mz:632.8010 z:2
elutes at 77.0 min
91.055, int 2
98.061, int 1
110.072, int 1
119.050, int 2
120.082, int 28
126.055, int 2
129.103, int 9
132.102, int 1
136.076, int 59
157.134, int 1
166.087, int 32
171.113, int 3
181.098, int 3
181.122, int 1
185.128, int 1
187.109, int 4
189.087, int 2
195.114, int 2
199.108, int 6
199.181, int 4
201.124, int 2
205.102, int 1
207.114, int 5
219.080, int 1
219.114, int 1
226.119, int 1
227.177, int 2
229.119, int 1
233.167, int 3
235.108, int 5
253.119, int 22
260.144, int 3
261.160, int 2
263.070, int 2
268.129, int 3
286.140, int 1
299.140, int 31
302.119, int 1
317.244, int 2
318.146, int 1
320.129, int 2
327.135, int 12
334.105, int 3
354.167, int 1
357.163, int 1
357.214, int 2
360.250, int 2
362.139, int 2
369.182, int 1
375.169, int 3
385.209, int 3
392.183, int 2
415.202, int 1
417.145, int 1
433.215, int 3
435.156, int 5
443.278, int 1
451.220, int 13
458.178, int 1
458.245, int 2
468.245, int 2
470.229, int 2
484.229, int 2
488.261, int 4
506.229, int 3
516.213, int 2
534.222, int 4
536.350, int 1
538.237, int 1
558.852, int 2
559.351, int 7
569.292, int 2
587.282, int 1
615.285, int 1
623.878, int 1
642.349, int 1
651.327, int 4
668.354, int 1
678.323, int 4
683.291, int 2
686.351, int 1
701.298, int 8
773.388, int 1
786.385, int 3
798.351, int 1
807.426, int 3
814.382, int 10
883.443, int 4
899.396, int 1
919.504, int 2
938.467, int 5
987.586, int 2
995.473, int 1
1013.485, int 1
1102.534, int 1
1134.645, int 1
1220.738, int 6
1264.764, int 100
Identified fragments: immonium F = 120.082, immonium Y = 136.076, y1 = 166.087, internal PT-CO = 171.113, internal PT-H2O = 181.098, internal TS = 189.087, internal PT = 199.108, internal DL-CO = 201.124, internal DL = 229.119, y2-H2O = 235.108, y2 = 253.119, internal MK = 260.144, internal PTS-H2O = 268.129, internal PTS = 286.140, a2 = 299.140, b2 = 327.135, y3 = 354.167, internal KDL = 357.214, internal MKD = 375.169, y4 = 451.220, b3 = 458.178, internal YMKD = 538.237, b5-H2O = 683.291, b5 = 701.298, a6 = 786.385, y7 = 807.426, b6 = 814.382, y8 = 938.467
Top candidate: YYMKDLPTSF, high
Modified residues: none
Explained intensity: 52%
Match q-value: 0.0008
From protein: Phosphatidylinositol 4-kinase alpha (PI4KA, P42356)
Position in protein: 386-395
Residues whose order the peaks leave open: K4-D5

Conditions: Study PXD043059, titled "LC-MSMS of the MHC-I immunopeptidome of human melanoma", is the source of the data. The material is from Homo sapiens. Sample details: extract: MHC class I immunoprecipitated peptides. No protease was added before measurement. Measurements were performed with orbitrap as the instrument.